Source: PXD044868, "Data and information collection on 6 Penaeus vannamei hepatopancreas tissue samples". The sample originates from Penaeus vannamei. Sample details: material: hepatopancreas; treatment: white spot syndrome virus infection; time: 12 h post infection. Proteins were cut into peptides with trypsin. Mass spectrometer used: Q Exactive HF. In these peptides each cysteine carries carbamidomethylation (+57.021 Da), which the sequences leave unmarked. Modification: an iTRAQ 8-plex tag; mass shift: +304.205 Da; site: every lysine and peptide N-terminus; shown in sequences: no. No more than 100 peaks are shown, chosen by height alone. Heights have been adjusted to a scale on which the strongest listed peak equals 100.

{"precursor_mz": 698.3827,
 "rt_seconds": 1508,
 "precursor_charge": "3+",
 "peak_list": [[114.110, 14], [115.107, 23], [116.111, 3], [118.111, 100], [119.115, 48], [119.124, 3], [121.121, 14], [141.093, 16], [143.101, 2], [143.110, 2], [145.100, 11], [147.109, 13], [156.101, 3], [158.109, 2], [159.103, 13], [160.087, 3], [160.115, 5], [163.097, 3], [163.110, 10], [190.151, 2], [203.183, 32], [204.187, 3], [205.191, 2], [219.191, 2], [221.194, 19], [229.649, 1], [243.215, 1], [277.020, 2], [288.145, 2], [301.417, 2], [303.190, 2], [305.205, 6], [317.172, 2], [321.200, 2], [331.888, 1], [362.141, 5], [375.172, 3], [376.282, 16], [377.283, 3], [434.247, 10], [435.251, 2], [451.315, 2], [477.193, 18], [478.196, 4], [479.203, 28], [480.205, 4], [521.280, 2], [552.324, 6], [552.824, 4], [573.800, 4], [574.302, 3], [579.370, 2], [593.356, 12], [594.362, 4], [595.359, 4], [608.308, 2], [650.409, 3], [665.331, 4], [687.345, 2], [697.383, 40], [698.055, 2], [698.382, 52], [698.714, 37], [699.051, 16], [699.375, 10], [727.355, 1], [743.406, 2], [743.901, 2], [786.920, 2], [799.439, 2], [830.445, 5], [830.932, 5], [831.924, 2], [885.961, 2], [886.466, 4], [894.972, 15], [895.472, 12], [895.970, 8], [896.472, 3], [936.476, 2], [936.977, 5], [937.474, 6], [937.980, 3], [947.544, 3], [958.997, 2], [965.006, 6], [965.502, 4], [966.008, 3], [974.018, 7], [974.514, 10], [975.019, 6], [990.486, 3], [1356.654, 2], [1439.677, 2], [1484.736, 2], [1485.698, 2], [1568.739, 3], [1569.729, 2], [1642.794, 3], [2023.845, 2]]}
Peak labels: {"118.111": "reporter", "698.382": "p+++", "119.115": "reporter", "698.714": "p+++ 13C", "115.107": "reporter", "699.051": "p+++ 13C2", "121.121": "reporter", "114.110": "reporter", "434.247": "b1", "552.324": "y8++", "830.445": "y14++", "665.331": "b4", "573.800": "b8++", "552.824": "y8++ 13C", "990.486": "b7", "947.544": "y7", "1642.794": "b14", "116.111": "reporter", "1568.739": "b13-NH3", "574.302": "b8++ 13C", "650.409": "y4", "608.308": "b3", "743.406": "y12++", "521.280": "b2", "451.315": "y1", "579.370": "y3", "786.920": "y13++", "435.251": "b1 13C"}
Candidate peptides:
#1 ESSGPLDRPEAAAGK (prob. 90%)
Calculated monoisotopic mass: 2092.1374 Da | Mass error: -5.3 ppm | Explained intensity: 45% | Bonds covered: 9 of 14 | Protein's organism: Penaeus vannamei